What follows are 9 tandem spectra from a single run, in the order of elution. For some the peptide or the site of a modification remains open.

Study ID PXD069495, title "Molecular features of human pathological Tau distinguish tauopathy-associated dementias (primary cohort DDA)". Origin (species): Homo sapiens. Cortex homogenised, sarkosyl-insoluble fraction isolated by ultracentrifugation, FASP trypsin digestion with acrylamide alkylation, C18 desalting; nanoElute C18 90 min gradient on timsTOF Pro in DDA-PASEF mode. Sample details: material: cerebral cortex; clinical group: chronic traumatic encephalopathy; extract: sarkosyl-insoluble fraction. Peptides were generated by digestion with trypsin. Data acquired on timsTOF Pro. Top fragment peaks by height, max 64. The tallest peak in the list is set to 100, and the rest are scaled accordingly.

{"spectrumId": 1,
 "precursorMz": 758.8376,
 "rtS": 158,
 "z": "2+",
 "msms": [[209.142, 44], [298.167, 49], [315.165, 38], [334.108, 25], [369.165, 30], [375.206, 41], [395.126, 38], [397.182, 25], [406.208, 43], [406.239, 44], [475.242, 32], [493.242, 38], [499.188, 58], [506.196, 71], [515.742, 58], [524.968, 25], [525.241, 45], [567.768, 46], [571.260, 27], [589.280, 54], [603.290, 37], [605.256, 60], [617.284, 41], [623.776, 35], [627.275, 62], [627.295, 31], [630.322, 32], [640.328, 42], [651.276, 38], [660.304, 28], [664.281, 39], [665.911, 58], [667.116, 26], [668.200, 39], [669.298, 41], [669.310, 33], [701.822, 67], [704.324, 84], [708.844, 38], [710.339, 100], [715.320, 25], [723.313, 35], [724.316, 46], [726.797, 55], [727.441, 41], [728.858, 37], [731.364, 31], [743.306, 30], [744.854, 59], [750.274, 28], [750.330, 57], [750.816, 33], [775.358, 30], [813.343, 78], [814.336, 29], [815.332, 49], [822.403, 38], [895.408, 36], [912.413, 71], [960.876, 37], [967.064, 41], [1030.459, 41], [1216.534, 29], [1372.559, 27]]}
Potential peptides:
- ATEGM[Oxidation]VVADKNC[Trioxidation]SK - 75%
Ions assigned:
315.17	int ADK
334.11	int EGM[Oxidation]
499.19	y4
506.20	b5
605.26	b6
627.28	y5
640.33	b7-CH4SO
664.28	y12-NH3(2+)
704.32	b7
723.31	y13(2+)
750.33	p-NH3(2+)
775.36	b8
813.34	y7
912.41	y8

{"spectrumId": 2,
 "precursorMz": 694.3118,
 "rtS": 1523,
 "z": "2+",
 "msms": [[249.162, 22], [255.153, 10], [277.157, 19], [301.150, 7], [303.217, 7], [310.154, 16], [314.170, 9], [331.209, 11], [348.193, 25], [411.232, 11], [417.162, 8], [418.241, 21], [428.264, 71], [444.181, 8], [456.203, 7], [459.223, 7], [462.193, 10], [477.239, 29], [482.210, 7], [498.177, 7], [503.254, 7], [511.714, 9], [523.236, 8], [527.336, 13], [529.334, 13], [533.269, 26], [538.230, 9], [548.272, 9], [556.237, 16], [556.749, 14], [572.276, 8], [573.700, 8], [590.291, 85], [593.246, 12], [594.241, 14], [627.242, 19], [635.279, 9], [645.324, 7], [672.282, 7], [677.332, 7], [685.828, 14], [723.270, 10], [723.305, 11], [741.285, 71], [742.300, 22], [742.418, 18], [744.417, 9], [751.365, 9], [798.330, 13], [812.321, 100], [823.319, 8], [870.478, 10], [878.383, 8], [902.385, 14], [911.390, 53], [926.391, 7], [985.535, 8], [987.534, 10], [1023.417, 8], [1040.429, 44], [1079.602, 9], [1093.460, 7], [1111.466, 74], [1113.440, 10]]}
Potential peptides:
- YLAEVAC[Trioxidation]GDDRK - 90%
Share of listed intensity explained: 59%
Ions assigned:
249.16	a2
277.16	b2
303.22	y2
314.17	int LAE
348.19	b3
418.24	y3
444.18	int GDDR
456.20	y8(2+)
459.22	b4-H2O
477.24	b4
511.71	y9-H2O(2+)
533.27	y4
556.24	y10(2+)
572.28	y5-H2O
590.29	y5
723.27	y6-H2O
741.29	y6
798.33	b7
812.32	y7
911.39	y8
1023.42	y9-NH3
1040.43	y9
1093.46	y10-H2O
1111.47	y10

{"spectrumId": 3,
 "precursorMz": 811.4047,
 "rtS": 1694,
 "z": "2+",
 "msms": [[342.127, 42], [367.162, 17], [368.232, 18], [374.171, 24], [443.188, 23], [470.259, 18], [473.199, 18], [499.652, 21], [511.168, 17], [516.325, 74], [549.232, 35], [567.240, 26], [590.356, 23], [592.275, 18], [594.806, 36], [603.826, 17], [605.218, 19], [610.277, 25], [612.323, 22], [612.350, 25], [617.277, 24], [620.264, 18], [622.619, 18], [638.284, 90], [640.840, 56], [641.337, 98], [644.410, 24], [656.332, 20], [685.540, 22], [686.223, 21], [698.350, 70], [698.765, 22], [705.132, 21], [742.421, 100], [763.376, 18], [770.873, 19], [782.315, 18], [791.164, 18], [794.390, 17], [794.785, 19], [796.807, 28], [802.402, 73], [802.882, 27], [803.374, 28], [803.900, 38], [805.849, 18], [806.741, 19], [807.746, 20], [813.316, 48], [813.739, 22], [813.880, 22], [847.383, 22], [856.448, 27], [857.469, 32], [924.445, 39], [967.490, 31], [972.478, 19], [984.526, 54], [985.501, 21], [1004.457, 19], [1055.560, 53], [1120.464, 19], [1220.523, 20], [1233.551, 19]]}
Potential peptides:
- PEDGPAAQNPENVKR - 99%
Share of listed intensity explained: 43%
Ions assigned:
342.13	b3
516.33	y4
549.23	b6-H2O
567.24	b6
603.83	y11-NH3(2+)
612.32	y11(2+)
620.26	b7-H2O
638.28	b7
640.84	y12(2+)
698.35	y13(2+)
742.42	y6
802.40	p-H2O(2+)
802.88	p-NH3(2+)
856.45	y7
967.49	y8-NH3
984.53	y8
1055.56	y9
1220.52	b12

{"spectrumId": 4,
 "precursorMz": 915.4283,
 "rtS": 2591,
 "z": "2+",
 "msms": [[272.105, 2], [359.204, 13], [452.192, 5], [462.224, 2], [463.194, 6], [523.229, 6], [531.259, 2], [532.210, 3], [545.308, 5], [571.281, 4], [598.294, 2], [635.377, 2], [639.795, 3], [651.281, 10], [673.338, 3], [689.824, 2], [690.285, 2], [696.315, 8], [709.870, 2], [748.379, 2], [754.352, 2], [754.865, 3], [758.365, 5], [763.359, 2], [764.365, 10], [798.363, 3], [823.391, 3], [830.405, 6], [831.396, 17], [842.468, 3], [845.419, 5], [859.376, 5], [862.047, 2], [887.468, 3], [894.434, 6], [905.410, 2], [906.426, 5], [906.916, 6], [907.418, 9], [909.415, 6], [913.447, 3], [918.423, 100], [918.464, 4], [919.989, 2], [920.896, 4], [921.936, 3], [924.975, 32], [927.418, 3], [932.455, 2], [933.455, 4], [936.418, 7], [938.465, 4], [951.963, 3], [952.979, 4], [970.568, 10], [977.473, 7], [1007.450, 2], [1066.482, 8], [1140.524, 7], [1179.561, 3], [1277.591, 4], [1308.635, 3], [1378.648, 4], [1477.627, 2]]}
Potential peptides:
- [Formyl]-QASHAQLGDAYDQEIR - 90%
Share of listed intensity explained: 47%
Ions assigned:
452.19	b4
523.23	b5
545.31	y4
651.28	b6
689.82	y12(2+)
758.37	y13(2+)
764.37	b7
823.39	y6
894.43	y7
906.43	p-H2O(2+)
906.92	p-NH3(2+)
907.42	p-NH3(2+)+i
918.42	b9-H2O
936.42	b9
1007.45	b10
1066.48	y9
1179.56	y10
1378.65	y12

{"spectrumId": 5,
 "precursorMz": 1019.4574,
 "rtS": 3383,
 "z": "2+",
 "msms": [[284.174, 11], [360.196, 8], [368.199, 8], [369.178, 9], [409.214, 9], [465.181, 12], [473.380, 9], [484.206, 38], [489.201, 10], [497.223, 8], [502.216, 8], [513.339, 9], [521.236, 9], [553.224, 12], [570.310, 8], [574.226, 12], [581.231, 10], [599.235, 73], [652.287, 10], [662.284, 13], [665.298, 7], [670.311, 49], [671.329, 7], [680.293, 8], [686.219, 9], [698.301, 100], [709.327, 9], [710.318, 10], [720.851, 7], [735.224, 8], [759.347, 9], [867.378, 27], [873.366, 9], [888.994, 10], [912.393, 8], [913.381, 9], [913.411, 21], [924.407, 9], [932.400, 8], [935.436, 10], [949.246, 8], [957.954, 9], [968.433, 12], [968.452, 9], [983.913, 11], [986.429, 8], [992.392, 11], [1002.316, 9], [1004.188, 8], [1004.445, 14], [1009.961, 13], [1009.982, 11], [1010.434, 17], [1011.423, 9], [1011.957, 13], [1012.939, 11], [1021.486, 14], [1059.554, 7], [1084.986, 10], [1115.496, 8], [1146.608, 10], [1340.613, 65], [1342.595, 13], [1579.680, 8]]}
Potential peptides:
- [Glu->pyro-Glu]-EKEDDVPQFTSAGENFDK - 65%
Ions assigned:
369.18	b3
409.21	y3
484.21	b4
581.23	b5-H2O
599.24	b5
652.29	y5
662.28	y12-NH3(2+)
665.30	b12(2+)
680.29	b6-H2O
698.30	b6
709.33	y6
867.38	y8
968.43	y9
1010.43	p-H2O(2+)
1115.50	y10
1340.61	y12

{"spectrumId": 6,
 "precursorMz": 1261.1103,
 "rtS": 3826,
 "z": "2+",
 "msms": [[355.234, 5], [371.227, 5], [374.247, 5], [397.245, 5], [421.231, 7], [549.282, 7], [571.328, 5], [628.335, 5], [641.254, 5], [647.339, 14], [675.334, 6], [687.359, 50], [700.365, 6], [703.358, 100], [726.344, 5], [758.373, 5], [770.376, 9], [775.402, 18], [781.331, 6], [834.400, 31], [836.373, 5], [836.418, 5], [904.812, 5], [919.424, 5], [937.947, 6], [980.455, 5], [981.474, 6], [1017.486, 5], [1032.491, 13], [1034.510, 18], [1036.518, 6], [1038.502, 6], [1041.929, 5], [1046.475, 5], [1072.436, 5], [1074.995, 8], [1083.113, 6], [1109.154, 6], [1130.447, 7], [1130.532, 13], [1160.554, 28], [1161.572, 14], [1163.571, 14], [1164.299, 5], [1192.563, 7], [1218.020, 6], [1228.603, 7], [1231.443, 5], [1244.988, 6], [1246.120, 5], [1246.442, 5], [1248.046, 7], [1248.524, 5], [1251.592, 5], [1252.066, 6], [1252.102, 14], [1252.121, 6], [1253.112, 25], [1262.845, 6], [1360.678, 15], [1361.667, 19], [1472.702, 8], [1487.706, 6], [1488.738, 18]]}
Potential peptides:
- FIIGESQAGEQPTQ[Deamidated]TVMPGQVM[Oxidation]R - 55%
- FIIGESQAGEQPTQTVMPGQVM[Oxidation]R via the M+1 peak - 25%
- FIIGESQAGEQPTQ[Deamidated]TVMP[Oxidation]GQVMR - 15%
Ions assigned, taking the likeliest candidate:
374.25	b3
421.23	y3
549.28	y4
647.34	b6
703.36	y6
758.37	b7-NH3
775.40	b7
834.40	y7
937.95	y17(2+)
981.47	y18(2+)
1017.49	y9-NH3
1032.49	b10
1034.51	y9
1160.55	b11
1163.57	y10
1252.10	p-H2O(2+)
1361.67	y12
1472.70	y13-NH3
1487.71	b14

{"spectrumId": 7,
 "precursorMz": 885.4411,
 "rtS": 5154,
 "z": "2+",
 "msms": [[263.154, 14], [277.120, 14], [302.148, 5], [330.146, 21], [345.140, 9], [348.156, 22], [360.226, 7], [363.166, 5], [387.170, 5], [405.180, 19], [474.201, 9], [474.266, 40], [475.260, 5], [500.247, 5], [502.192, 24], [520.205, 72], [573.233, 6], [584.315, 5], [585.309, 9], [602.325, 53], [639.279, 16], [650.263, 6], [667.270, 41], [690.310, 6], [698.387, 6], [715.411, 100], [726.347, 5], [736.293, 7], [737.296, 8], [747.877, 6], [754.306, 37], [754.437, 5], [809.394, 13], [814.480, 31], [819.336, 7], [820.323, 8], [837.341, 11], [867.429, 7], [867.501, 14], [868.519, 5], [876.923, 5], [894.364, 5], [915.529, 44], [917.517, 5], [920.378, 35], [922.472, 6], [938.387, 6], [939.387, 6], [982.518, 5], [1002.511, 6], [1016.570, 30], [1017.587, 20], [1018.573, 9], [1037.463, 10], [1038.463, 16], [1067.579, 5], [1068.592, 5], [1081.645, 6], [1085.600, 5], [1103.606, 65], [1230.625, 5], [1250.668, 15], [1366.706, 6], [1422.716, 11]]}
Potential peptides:
- [Formyl]-FTAGDFSTTVIQNVNK - 85%
Share of listed intensity explained: 73%
Ions assigned:
277.12	b2
330.15	b3-H2O
345.14	int TAGD
348.16	b3
360.23	y3
387.17	b4-H2O
405.18	b4
474.27	y4
502.19	b5-H2O
520.21	b5
585.31	y5-NH3
602.33	y5
639.28	a6
667.27	b6
698.39	y6-NH3
715.41	y6
736.29	b7-H2O
754.31	b7
814.48	y7
837.34	b8-H2O
876.92	p-NH3(2+)
915.53	y8
938.39	b9-H2O
939.39	b9-H2O+i
1016.57	y9
1037.46	b10-H2O
1085.60	y10-H2O
1103.61	y10
1250.67	y11
1422.72	y13

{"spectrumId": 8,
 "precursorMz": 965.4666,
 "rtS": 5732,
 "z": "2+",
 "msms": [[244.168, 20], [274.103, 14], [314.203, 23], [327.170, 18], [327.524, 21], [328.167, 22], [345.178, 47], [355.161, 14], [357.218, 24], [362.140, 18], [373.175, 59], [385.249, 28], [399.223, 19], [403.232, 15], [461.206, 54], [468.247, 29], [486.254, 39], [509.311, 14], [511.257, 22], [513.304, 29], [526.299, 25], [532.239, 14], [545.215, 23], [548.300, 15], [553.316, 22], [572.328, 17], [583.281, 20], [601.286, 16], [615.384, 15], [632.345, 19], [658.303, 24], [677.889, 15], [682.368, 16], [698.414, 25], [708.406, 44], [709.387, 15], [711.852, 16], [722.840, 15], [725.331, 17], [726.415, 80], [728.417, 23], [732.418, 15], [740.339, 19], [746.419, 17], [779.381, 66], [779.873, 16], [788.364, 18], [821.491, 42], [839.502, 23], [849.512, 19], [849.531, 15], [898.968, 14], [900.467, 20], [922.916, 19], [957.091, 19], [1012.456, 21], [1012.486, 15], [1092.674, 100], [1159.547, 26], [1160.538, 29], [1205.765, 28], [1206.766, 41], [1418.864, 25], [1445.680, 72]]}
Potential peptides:
- ESGVIN[Deamidated]GLFSDDM[Oxidation]LFLR - 35%
Ions assigned:
274.10	b3
345.18	a4
355.16	b4-H2O
373.18	b4
399.22	int IN[Deamidated]GL
468.25	b5-H2O
486.25	b5
583.28	b6-H2O
601.29	b6
658.30	b7
722.84	y12(2+)
746.42	y6-CH4SO
779.38	y13(2+)
1012.49	y8
1159.55	y9

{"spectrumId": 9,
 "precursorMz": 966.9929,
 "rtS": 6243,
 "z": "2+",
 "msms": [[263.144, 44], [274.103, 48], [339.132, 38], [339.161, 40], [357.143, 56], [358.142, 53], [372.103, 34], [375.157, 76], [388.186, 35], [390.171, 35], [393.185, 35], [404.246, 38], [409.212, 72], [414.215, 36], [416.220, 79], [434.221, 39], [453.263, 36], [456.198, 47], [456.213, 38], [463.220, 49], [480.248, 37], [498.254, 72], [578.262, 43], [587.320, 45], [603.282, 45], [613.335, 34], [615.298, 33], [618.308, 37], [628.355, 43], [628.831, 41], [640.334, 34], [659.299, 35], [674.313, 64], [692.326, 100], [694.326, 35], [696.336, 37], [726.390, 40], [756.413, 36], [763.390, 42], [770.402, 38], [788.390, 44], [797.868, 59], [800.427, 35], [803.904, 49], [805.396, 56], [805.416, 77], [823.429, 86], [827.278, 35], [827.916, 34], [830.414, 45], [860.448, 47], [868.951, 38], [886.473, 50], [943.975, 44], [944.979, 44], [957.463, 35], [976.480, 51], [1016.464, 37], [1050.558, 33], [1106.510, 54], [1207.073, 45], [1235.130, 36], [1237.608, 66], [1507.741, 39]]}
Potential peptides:
- DSATVFALSTMISSIQVY - 80%
Ions assigned:
274.10	b3
357.14	b4-H2O
375.16	b4
409.21	y3
456.21	b5-H2O
603.28	b6-H2O
674.31	b7-H2O
692.33	b7
805.42	b8
1106.51	b11-H2O
1237.61	b12